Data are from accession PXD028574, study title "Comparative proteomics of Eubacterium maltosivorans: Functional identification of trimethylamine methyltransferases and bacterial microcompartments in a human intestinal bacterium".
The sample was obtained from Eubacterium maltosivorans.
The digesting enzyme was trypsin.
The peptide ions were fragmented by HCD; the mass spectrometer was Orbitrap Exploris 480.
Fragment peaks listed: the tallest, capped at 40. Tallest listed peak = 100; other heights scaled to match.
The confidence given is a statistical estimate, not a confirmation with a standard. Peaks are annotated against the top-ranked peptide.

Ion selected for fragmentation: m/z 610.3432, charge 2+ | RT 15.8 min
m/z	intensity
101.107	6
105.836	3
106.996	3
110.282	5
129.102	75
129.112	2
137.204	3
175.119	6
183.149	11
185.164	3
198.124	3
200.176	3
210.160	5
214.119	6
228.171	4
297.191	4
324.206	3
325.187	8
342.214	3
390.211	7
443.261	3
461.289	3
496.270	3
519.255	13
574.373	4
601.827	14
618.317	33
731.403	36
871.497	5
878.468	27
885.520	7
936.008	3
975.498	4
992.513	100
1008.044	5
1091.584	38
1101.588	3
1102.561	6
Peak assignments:
- 175.119: y1+ +R
- 390.211: y3+ +NT
- 519.255: y4+ +E
- 618.317: y5+ +V
- 731.403: y6+ +L
- 878.468: y7+ +F
- 992.513: y8+ +N
- 1091.584: y9+ +V
- 228.171: b2+ +KV
- 342.214: b3+ +N
- 975.498: y8-NH3+
- 210.160: b2-H2O+
- 324.206: b3-H2O+
- 325.187: b3-NH3+
- 101.107: a1+
- 200.176: a2+
- 601.827: precursor-NH3++
- 214.119: int(VN)
Peptide matches:
#1 KVNFLVENTR | secure, 99%
Modifications: none
Formula: C54H90N16O16
Theoretical neutral mass: 1218.6721 Da
Precursor error: -0.2 ppm
Share of listed intensity explained: 67%
Source protein: DNA-directed RNA polymerase subunit alpha (rpoA, A0A4P9CA72)
Residues: 175-184
Observed mass: 1218.672 Da